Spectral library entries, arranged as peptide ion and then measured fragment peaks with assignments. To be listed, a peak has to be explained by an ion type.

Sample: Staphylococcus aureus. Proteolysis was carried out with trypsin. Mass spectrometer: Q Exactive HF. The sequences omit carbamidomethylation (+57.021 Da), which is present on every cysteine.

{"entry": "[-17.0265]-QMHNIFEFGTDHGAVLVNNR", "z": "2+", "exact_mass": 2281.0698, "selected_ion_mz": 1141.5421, "mz_values": [167.09, 175.12, 195.09, 200.14, 228.13, 252.11, 289.16, 352.14, 365.19, 380.14, 386.18, 403.20, 466.19, 494.18, 502.27, 579.27, 589.26, 607.27, 615.36, 714.43, 726.34, 754.33, 785.46, 842.48, 855.38, 866.35, 883.38, 962.51, 979.54, 1030.44, 1094.57, 1132.53, 1133.04, 1195.62, 1234.62, 1235.61, 1252.64, 1303.54, 1381.70, 1382.69, 1399.71, 1440.60, 1497.62, 1510.74, 1528.75, 1568.66, 1658.79, 1667.73, 1668.74, 1675.82, 1788.90, 1902.93, 1903.94], "intensity_values": [2213, 668, 317, 398, 350, 1060, 348, 809, 252, 2983, 446, 1329, 2583, 10000, 1169, 3596, 225, 5239, 1798, 905, 462, 1569, 571, 2399, 224, 367, 1642, 472, 6411, 266, 688, 252, 460, 685, 292, 332, 3132, 269, 280, 640, 2942, 334, 276, 471, 2012, 351, 530, 301, 550, 3083, 697, 257, 340], "ion": ["HG-28 internal", "y1", "HG internal", "NI-28 internal", "NI internal", "HN internal", "y2", "a3", "HNI internal", "b3", "y3-17", "y3", "a4", "b4", "y4", "a5", "b5-18", "b5", "y5", "y6", "a6", "b6", "y7", "y8", "a7", "b7-17", "b7", "y9-17", "y9", "b8", "y10", "precursor-18^2", "precursor-17^2", "y11", "y12-18", "y12-17", "y12", "b11", "y13-18", "y13-17", "y13", "b12", "b13", "y14-18", "y14", "b14", "y15-17", "b15", "b15 M+1", "y15", "y16", "y17", "y17 M+1"]}
Reliability: 99%

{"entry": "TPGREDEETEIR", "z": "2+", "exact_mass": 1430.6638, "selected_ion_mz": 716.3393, "mz_values": [102.06, 112.09, 158.09, 171.11, 175.12, 181.10, 271.18, 288.20, 518.29, 617.29, 647.34, 656.30, 665.82, 707.33, 707.83, 776.38, 785.34, 891.41, 914.38, 1020.45, 1116.48, 1144.47, 1216.55], "intensity_values": [670, 594, 1053, 654, 6278, 4521, 1346, 10000, 1822, 1284, 982, 1633, 1095, 2242, 2529, 2402, 594, 908, 711, 1561, 911, 2658, 754], "ion": ["imm. E", "imm. R-17", "y1-17", "a2", "y1", "b2-18", "y2-17", "y2", "y4", "y10^2", "y5", "b6", "y11^2", "precursor-18^2", "precursor-17^2", "y6", "b7", "y7", "b8", "y8", "a10", "b10", "y10-17"]}
Reliability: 99%